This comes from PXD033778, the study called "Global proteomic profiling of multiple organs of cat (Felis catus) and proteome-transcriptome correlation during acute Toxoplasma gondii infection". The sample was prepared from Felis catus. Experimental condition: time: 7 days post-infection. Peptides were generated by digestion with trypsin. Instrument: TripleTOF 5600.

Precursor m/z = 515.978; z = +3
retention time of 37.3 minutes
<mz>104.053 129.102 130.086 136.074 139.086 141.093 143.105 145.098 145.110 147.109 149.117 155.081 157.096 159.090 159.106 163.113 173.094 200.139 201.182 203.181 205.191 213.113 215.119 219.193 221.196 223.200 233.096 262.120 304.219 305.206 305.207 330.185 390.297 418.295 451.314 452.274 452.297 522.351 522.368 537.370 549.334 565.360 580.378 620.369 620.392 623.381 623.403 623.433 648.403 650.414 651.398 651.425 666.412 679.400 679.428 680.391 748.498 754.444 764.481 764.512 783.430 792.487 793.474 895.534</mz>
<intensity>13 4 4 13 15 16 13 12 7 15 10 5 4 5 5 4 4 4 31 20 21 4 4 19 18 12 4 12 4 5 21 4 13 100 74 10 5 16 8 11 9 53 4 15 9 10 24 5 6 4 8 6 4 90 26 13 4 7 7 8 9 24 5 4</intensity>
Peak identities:
* 451.314 = y1 +K[iTRAQ8plex]
* 522.351 = y2 +A
* 623.403 = y3 +T
* 754.444 = y4 +M
* 418.295 = b1 +[iTRAQ8plex]-L
* 565.360 = b2 +F
* 679.400 = b3 +N
* 792.487 = b4 +L
* 390.297 = a1
* 537.370 = a2
* 651.398 = a3
* 233.096 = int MT
* 104.053 = immonium M
Top candidate: [iTRAQ8plex]-LFNLMTAK[iTRAQ8plex]
Posterior probability: 0.99
Runners-up: none
Modified residues: an iTRAQ 8-plex tag on the N-terminus and an iTRAQ 8-plex tag on K8
Intensity explained: 47%
Protein's organism: Felis catus
Order not shown by the fragments: none